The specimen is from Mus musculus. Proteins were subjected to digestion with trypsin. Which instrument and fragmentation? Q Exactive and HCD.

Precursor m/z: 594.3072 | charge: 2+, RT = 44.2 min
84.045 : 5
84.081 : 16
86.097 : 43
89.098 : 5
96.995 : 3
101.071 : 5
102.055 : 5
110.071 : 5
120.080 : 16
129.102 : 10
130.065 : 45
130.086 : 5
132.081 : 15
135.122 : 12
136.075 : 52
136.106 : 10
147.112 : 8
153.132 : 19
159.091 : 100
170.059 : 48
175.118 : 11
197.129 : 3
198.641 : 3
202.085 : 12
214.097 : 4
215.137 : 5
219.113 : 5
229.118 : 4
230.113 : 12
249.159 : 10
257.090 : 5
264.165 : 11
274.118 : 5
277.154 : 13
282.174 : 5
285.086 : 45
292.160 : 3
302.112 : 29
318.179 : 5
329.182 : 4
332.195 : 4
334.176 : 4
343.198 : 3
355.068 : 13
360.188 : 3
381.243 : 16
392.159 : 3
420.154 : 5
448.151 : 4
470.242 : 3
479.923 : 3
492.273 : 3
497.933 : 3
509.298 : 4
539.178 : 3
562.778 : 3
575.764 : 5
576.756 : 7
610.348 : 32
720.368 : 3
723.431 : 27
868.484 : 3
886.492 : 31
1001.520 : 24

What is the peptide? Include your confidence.
WDYLTQVEK[Label:13C(6)] (99%)

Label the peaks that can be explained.
153.132 [y1]; 282.174 [y2]; 381.243 [y3]; 509.298 [y4]; 610.348 [y5]; 723.431 [y6]; 886.492 [y7]; 1001.520 [y8]; 302.112 [b2]; 135.122 [y1-H2O]; 136.106 [y1-NH3]; 264.165 [y2-H2O]; 492.273 [y4-NH3]; 868.484 [y7-H2O]; 274.118 [a2]; 197.129 [int(LT-H2O)]; 215.137 [int(LT)]; 229.118 [int(VE)]; 230.113 [int(TQ)]; 249.159 [int(YL-CO)]; 277.154 [int(YL)]; 329.182 [int(TQV)]; 343.198 [int(LTQ)]; 84.045 [immonium E-H2O]; 86.097 [immonium L/I]; 101.071 [immonium Q]; 102.055 [immonium E]; 136.075 [immonium Y]; 159.091 [immonium W]

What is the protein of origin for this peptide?
Calcyclin-binding protein (Cacybp, Q9CXW3), residues 164 to 172.